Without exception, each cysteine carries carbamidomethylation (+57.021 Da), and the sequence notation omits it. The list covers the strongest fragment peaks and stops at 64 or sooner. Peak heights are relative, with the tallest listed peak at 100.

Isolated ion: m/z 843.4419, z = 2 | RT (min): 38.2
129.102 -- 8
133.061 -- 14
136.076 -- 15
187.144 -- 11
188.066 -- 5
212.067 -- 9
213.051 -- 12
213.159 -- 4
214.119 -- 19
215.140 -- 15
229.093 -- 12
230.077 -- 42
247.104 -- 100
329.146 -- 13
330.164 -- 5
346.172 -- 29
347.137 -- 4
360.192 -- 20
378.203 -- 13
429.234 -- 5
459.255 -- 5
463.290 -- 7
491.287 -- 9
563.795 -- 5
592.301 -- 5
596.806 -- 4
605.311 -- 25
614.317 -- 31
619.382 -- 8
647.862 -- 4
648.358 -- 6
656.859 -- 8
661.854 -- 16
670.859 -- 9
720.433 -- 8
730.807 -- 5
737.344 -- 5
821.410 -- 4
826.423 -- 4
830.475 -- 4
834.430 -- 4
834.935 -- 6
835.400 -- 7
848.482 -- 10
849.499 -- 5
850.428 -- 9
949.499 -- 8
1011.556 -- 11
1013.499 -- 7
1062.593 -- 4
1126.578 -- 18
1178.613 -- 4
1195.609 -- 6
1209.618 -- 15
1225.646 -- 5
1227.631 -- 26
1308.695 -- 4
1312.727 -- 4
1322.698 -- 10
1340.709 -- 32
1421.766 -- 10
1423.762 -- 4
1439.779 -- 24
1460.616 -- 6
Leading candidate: LTYLKTQYDTLVNN (prob. 99%)
Theoretical neutral mass: 1684.8672 Da | Error: +1.2 ppm | Bond coverage: 12 of 13 | Precursor neutral mass: 1684.869 Da | Residues whose order the peaks leave open: L1-T2
Annotated peaks: {"247.104": "y2", "230.077": "y2-NH3", "1340.709": "b11", "614.317": "b10^2", "346.172": "y3", "1227.631": "b10", "605.311": "b10-H2O^2", "1439.779": "b12", "360.192": "b3-H2O", "214.119": "internal VN", "1126.578": "b9", "661.854": "b11-H2O^2", "215.140": "b2", "136.076": "imm Y", "1209.618": "b10-H2O", "133.061": "y1", "378.203": "b3", "329.146": "y3-NH3", "229.093": "y2-H2O", "187.144": "a2", "1011.556": "b8", "848.482": "b7", "1322.698": "b11-H2O", "1421.766": "b12-H2O", "670.859": "b11^2", "491.287": "b4", "720.433": "b6", "619.382": "b5", "463.290": "a4", "1195.609": "y10", "834.935": "precursor-NH3^2", "459.255": "y4", "429.234": "internal DTLV", "563.795": "b9^2", "330.164": "internal DTL", "1308.695": "y11", "213.159": "internal LV", "830.475": "b7-H2O", "834.430": "precursor-H2O^2"}

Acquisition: The sample: run type: standard. Fragmented by HCD. The sample consists of synthetic peptides.